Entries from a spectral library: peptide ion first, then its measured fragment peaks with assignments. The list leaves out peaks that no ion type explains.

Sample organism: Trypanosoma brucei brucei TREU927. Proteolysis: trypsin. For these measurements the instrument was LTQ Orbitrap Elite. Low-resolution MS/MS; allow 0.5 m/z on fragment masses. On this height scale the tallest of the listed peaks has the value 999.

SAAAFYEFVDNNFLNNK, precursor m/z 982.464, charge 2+
* 375.2	596 y3
* 430.2	323 b5-H2O
* 488.3	453 y4
* 593.3	189 b6-H2O
* 611.3	173 b6
* 635.4	493 y5
* 636.4	123 y5 13C
* 722.3	348 b7-H2O
* 740.3	421 b7
* 749.4	478 y6
* 750.5	221 y6 13C
* 832.6	187 y13++
* 863.4	999 y7
* 864.5	312 y7 13C
* 869.5	490 b8-H2O
* 870.5	163 b8-H2O 13C
* 887.5	515 b8
* 888.4	183 b8 13C
* 961.4	719 y8-NH3
* 962.5	283 y8-NH3 13C
* 1060.6	242 y9-NH3
* 1077.5	843 y9
* 1078.5	454 y9 13C
* 1101.5	252 b10
* 1224.7	714 y10
* 1225.7	551 y10 13C
* 1312.6	229 b12-NH3
* 1336.7	145 y11-NH3
* 1353.7	635 y11
* 1354.7	358 y11 13C
* 1476.6	284 b13
* 1516.7	386 y12
* 1517.7	329 y12 13C
* 1572.7	221 b14-NH3
* 1573.8	133 b14-NH3 13C
* 1589.6	457 b14
* 1590.7	386 b14 13C
* 1800.8	107 b16-NH3
* 1801.7	111 b16-NH3 13C
* 1817.9	108 b16
* 1818.9	121 b16 13C
Chance of being right: 0.99